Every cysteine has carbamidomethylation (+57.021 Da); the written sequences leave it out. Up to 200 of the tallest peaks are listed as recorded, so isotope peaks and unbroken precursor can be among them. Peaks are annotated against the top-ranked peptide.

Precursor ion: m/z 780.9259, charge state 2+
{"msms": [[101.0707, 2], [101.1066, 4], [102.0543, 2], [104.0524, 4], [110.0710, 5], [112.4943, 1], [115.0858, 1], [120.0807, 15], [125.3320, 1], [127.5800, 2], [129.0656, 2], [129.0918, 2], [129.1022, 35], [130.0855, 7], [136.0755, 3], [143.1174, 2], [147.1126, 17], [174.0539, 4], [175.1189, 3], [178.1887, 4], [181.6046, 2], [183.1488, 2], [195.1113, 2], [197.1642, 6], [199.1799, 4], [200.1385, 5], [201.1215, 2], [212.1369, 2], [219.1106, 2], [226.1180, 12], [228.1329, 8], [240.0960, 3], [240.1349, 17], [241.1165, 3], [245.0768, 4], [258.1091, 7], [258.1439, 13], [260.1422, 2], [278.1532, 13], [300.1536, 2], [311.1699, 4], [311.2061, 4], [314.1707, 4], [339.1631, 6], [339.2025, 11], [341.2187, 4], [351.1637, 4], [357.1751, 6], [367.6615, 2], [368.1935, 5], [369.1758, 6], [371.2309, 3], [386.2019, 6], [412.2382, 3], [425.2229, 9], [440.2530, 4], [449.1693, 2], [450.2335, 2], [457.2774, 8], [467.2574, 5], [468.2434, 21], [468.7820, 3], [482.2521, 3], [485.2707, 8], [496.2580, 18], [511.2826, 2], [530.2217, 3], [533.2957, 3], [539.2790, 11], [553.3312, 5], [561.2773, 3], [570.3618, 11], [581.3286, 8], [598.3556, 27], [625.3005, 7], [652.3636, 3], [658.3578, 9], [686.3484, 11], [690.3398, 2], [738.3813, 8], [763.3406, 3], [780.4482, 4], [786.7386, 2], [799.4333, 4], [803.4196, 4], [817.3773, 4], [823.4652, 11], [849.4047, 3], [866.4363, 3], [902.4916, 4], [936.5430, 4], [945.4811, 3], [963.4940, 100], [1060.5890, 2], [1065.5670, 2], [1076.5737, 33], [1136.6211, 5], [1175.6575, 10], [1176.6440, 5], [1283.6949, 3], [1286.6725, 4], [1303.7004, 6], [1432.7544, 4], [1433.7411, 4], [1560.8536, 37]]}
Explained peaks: 147.1126 is y1 | 278.1532 is y2 | 425.2229 is y3 | 496.2580 is y4 | 625.3005 is y5 | 738.3813 is y6 | 866.4363 is y7 | 963.4940 is y8 | 482.2521 is y8++ | 1076.5737 is y9 | 1175.6575 is y10 | 1303.7004 is y11 | 652.3636 is y11++ | 1432.7544 is y12 | 258.1439 is b2 | 386.2019 is b3 | 485.2707 is b4 | 598.3556 is b5 | 823.4652 is b7 | 412.2382 is b7++ | 936.5430 is b8 | 468.7820 is b8++ | 533.2957 is b9++ | 1136.6211 is b10 | 1283.6949 is b11 | 129.1022 is y1-H2O | 130.0855 is y1-NH3 | 260.1422 is y2-H2O | 849.4047 is y7-NH3 | 945.4811 is y8-H2O | 1286.6725 is y11-NH3 | 240.1349 is b2-H2O | 241.1165 is b2-NH3 | 368.1935 is b3-H2O | 369.1758 is b3-NH3 | 467.2574 is b4-H2O | 468.2434 is b4-NH3 | 581.3286 is b5-NH3 | 339.2025 is b6-H2O++ | 101.1066 is a1 | 457.2774 is a4 | 570.3618 is a5 | 200.1385 is internal QV-CO | 219.1106 is internal AF | 226.1180 is internal PQ | 228.1329 is internal QV | 240.0960 is internal EQ-H2O | 258.1091 is internal EQ | 314.1707 is internal LEA | 339.1631 is internal EQV-H2O | 341.2187 is internal QVL | 357.1751 is internal EQV | 539.2790 is internal PQLEA | 686.3484 is internal PQLEAF | 101.0707 is imm. Q | 102.0543 is imm. E | 104.0524 is imm. M | 120.0807 is imm. F
Likeliest peptide: KEQVLPQLEAFMK (very high, 99%)
PTMs: none; Molecular formula: C71H117N17O20S; Calculated monoisotopic mass: 1559.8382 Da; Precursor error: -0.6 ppm; Intensity explained: 76%; Bond coverage: 12 of 12; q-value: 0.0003; Measured neutral mass: 1559.837 Da; Residues the ladder does not order: none

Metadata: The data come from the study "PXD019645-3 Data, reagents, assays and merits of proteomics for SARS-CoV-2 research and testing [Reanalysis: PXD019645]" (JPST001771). Cleavage enzyme: trypsin. The instrument was Orbitrap Fusion Lumos.